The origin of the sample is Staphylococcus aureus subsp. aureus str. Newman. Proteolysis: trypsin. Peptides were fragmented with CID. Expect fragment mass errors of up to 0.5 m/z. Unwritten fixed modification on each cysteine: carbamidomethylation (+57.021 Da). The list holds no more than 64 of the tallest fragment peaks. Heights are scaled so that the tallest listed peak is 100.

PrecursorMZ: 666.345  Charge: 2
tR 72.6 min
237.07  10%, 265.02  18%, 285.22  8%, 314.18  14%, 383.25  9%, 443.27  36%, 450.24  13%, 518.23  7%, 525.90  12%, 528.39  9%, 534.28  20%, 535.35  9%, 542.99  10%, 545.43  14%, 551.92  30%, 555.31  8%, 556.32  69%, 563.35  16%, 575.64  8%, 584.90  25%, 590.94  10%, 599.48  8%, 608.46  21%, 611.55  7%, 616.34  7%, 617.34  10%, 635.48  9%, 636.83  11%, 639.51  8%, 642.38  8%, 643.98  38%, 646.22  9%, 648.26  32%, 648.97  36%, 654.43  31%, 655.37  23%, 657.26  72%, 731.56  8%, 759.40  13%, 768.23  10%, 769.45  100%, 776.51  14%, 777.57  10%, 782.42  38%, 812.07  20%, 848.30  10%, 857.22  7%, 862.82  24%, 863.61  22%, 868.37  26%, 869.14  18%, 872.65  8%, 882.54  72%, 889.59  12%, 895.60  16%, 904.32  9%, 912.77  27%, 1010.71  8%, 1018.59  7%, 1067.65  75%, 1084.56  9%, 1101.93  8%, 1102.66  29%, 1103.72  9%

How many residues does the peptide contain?
11 residues in total.

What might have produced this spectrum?
YTGQLNVLEER(+10.01) - 99%

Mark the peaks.
237.07 (a2), 265.02 (b2), 314.18 (y2), 443.27 (y3), 450.24 (b4), 534.28 (y9 2+), 556.32 (y4), 563.35 (b5), 584.90 (y10 2+), 655.37 (y5), 657.26 (precursor-H2O 2+), 759.40 (b7-NH3), 769.45 (y6), 776.51 (b7), 882.54 (y7), 889.59 (b8), 1010.71 (y8), 1018.59 (b9), 1067.65 (y9)

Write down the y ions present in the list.
y2, y3, y4, y5, y6, y7, y8, y9 and y10.

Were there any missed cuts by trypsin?
None were missed.

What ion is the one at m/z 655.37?
m/z 655.37 is labelled y5, which refers to the last 5 residues (VLEER), charge 1+.

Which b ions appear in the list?
b2, b4, b5, b7, b8 and b9.